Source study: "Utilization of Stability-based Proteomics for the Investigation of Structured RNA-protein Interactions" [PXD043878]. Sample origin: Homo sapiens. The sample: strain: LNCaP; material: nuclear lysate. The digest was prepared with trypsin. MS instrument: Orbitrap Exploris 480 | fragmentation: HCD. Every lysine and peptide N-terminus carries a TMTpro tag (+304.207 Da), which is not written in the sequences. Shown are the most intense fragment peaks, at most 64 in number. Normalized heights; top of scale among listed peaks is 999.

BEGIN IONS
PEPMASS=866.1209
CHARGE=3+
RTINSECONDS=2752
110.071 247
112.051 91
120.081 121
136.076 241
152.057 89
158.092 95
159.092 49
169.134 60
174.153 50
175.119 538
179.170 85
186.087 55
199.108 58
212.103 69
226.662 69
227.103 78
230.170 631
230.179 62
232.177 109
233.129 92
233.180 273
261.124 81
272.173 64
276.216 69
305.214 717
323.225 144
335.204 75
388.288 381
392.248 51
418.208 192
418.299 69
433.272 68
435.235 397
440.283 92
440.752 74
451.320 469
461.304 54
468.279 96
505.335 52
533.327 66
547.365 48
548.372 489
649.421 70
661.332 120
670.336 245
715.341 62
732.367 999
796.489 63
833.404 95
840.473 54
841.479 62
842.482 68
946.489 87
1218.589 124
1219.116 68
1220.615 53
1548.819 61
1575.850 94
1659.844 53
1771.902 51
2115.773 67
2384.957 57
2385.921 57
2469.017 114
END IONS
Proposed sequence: YSDYIKGSNLDAPEPYR [99%]
Chemical formula: C105[13C]14H180N24[15N]4O36; Backbone bonds with an ion: 9 of 16; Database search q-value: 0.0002; Protein: DNA (cytosine-5)-methyltransferase 1 (DNMT1, P26358); Species: Homo sapiens; Observed mass: 2595.341 Da
Peak annotations: 175.119 [y1] | 435.235 [y3] | 661.332 [y5] | 732.367 [y6] | 1218.589 [y11] | 468.279 [b1] | 670.336 [b3] | 833.404 [b4] | 946.489 [b5] | 158.092 [y1-NH3] | 418.208 [y3-NH3] | 715.341 [y6-NH3] | 440.283 [a1] | 136.076 [Y immonium] | 305.214 [intact tag]